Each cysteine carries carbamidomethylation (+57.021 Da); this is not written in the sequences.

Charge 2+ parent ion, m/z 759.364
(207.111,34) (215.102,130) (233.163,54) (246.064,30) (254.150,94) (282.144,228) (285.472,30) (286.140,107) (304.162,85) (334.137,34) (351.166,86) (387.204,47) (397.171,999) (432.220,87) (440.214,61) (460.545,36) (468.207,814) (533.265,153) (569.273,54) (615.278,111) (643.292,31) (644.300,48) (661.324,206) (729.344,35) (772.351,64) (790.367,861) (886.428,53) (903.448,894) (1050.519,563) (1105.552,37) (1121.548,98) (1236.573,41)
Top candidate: (pyro)-QAVDAFIEQTQER
Assignment confidence: near certain, 99%
Mods: cyclisation to pyroglutamate on the N-terminus
Molecular formula: C65H100N18O24
Monoisotopic mass: 1516.7158 Da
Explained intensity: 92%
Annotated peaks:
  215.102 VD internal
  254.150 a3
  282.144 b3
  286.140 AVD internal
  304.162 y2
  334.137 DAF internal
  397.171 b4
  432.220 y3
  440.214 a5
  468.207 b5
  533.265 y4
  615.278 b6
  644.300 y5-NH3
  661.324 y5
  772.351 y6-H2O
  790.367 y6
  886.428 y7-NH3
  903.448 y7
  1050.519 y8
  1121.548 y9
  1236.573 y10

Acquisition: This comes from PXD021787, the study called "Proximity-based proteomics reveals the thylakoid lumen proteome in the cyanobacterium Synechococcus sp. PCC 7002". The study covers Synechococcus sp. and Picosynechococcus sp. PCC 7002. The sample: strain: PCC 7002; material: cells; medium: A+ medium, 37 °C, continuous light; treatment: biotin-phenol 2.5 mM 30 min then H2O2 10 mM 1 min (APEX2 labelling); extract: streptavidin enrichment of biotinylated proteins, on-bead trypsin digest. Peptides were generated by digestion with trypsin. Mass spectrometer used: Q Exactive HF-X. Fragments with a clear isotope pattern were recalculated as singly charged ions.